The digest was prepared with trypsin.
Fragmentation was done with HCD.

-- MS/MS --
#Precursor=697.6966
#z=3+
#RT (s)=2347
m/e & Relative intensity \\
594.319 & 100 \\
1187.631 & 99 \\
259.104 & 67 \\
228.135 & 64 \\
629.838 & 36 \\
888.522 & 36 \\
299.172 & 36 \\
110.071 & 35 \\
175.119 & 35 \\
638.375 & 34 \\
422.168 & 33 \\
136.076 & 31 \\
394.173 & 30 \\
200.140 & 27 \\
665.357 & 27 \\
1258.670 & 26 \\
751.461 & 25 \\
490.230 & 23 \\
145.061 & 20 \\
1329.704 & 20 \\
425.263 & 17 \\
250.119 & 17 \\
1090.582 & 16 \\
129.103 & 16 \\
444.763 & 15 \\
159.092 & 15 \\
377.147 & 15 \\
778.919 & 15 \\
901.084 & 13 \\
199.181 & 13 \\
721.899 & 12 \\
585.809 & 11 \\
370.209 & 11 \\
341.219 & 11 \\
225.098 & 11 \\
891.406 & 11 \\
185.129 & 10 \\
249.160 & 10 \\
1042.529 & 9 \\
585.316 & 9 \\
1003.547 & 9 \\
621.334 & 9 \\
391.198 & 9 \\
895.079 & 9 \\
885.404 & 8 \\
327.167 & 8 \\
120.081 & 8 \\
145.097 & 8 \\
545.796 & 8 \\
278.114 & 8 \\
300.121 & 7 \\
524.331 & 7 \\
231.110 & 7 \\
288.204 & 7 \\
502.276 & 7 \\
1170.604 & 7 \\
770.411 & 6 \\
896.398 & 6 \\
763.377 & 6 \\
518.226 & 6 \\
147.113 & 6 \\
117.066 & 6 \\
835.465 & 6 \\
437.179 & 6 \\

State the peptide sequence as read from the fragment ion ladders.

The precursor at m/z 697.6966, charge 3+, has a neutral mass of 2090.068 Da.

In the y series, reading runs from the C-terminus and begins at water plus a proton (19.018):
y1 175.119: +156.101 = R
y2 288.204: +113.085 = L/I
y3 425.263: +137.059 = H
y4 524.331: +99.068 = V
y5 638.375: +114.044 = N
y6 751.461: +113.086 = L/I
y7 888.522: +137.061 = H
y8 1003.547: +115.025 = D
y9 1090.582: +87.035 = S
y10 1187.631: +97.049 = P
y11 1258.670: +71.039 = A
y12 1329.704: +71.034 = A
From the last y ion up to MH+: 761.37 = an unread stretch

b ladder from the N-terminus, baseline proton = 1.007:
b2 145.061: +144.054 = a mass that would fit G + S
b3 259.104: +114.043 = N
b4 422.168: +163.064 = Y

The complement of y 1329.704 lies 340.21 from b 422.168: an unread stretch

Together the steps give <144.054>NY<340.21>AAPSDHLNVHLR, with each open stretch written as its mass. Each L may be isoleucine.

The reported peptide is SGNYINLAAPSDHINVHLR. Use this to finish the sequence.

SG accounts for the 144.054 gap (calc. 144.053).
INL accounts for the 340.21 gap (calc. 340.211).
The peptide's calculated mass is 2090.066 Da.

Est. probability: 0.99
Ion assignments:
| m/z | ion |
|---|---|
| 110.07 | imm. H |
| 117.07 | a2 |
| 136.08 | imm. Y |
| 145.06 | b2 |
| 175.12 | y1 |
| 185.13 | int. LA |
| 200.14 | int. IN-28 |
| 228.14 | int. IN |
| 231.11 | a3 |
| 250.12 | int. NY-28 |
| 259.10 | b3 |
| 278.11 | int. NY |
| 288.20 | y2 |
| 299.17 | int. NLA |
| 300.12 | int. PSD |
| 327.17 | int. AAPS |
| 341.22 | int. INL |
| 370.21 | int. NLAA |
| 391.20 | int. NYI |
| 394.17 | a4 |
| 422.17 | b4 |
| 425.26 | y3 |
| 437.18 | int. PSDH |
| 444.76 | y7(2+) |
| 502.28 | y8(2+) |
| 518.23 | b5-17 |
| 524.33 | y4 |
| 545.80 | y9(2+) |
| 585.32 | y10-18(2+) |
| 585.81 | y10-17(2+) |
| 594.32 | y10(2+) |
| 629.84 | y11(2+) |
| 638.38 | y5 |
| 665.36 | y12(2+) |
| 721.90 | y13(2+) |
| 751.46 | y6 |
| 770.41 | y14-17(2+) |
| 778.92 | y14(2+) |
| 835.47 | y15(2+) |
| 888.52 | y7 |
| 1003.55 | y8 |
| 1090.58 | y9 |
| 1170.60 | y10-17 |
| 1187.63 | y10 |
| 1258.67 | y11 |
| 1329.70 | y12 |